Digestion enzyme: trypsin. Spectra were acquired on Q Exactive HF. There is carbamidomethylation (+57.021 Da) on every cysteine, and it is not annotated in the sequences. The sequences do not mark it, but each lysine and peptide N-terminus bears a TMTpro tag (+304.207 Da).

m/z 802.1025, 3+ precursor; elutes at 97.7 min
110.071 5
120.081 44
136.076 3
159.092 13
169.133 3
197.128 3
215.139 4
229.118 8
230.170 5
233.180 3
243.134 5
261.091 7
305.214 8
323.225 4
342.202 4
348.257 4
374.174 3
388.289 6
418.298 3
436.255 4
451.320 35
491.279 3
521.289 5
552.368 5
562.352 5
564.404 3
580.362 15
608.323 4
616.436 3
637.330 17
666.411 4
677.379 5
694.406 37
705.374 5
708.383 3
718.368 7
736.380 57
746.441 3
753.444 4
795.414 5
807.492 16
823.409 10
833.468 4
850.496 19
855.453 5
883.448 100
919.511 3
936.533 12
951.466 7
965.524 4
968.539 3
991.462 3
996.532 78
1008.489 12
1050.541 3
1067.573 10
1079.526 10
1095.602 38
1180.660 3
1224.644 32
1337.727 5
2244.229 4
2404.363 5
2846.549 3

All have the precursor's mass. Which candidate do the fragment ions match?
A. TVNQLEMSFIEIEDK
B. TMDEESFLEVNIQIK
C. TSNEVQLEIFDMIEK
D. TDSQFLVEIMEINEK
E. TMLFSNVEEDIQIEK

Candidate D.

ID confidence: high, 99%
Peak annotations: imm(F) at 120.08; int(EI-CO) at 215.14; int(VE) at 229.12; int(EI) at 243.13; int(ME) at 261.09; tag ion at 305.21; int(LVE) at 342.20; int(EIM) at 374.17; y_1+ at 451.32; b_2+ at 521.29; y_2-H2O+ at 562.35; y_2+ at 580.36; b_3+ at 608.32; y_3-NH3+ at 677.38; y_3+ at 694.41; a_4+ at 708.38; b_4-H2O+ at 718.37; b_4+ at 736.38; y_4+ at 807.49; a_5+ at 855.45; b_5+ at 883.45; y_5-NH3+ at 919.51; y_5+ at 936.53; a_6+ at 968.54; b_6+ at 996.53; y_6-NH3+ at 1050.54; y_6+ at 1067.57; b_7+ at 1095.60; y_7+ at 1180.66; b_8+ at 1224.64; b_9+ at 1337.73